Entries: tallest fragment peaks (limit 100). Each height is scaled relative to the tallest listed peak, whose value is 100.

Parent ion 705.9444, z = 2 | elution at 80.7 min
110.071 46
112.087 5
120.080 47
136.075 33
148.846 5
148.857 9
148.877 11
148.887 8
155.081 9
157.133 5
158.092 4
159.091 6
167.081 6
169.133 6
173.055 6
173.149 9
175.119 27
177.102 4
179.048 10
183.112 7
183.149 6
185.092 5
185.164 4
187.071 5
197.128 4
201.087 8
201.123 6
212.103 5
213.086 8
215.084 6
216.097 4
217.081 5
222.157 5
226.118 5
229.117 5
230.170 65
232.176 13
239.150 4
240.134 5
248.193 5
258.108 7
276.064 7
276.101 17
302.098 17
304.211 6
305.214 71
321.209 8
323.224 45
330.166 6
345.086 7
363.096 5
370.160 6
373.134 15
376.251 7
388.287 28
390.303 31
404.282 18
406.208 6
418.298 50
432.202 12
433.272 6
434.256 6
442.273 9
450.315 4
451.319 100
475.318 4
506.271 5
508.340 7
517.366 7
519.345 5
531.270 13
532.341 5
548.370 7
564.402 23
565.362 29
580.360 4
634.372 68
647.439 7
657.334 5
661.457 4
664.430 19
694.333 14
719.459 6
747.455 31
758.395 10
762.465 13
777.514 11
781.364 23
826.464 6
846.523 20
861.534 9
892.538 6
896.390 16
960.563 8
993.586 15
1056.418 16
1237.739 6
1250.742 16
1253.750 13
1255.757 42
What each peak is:
451.319	y1
565.362	y2
664.430	y3
777.514	y4
892.538	y5
993.586	y6
418.298	b1
519.345	b2
634.372	b3
747.455	b4
846.523	b5
960.563	b6
390.303	a1
719.459	a4
330.166	int TDI
305.214	whole tag
Top candidate: [TMTpro]-ITDIVNK[TMTpro]
Match probability: 0.99
Other candidates: none
Molecular formula: C51[13C]14H113N11[15N]4O18
Calculated monoisotopic mass: 1409.8739 Da
Intensity explained: 34%
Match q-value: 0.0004
Organism: Mus musculus
Stretches of unproven order: none

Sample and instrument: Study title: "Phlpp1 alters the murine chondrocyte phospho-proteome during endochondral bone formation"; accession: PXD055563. The sample was obtained from Mus musculus. The sample: material: chondrocytes; extract: total protein (unenriched); fraction: 01. Protease used: trypsin. Instrument used: Orbitrap Fusion Lumos.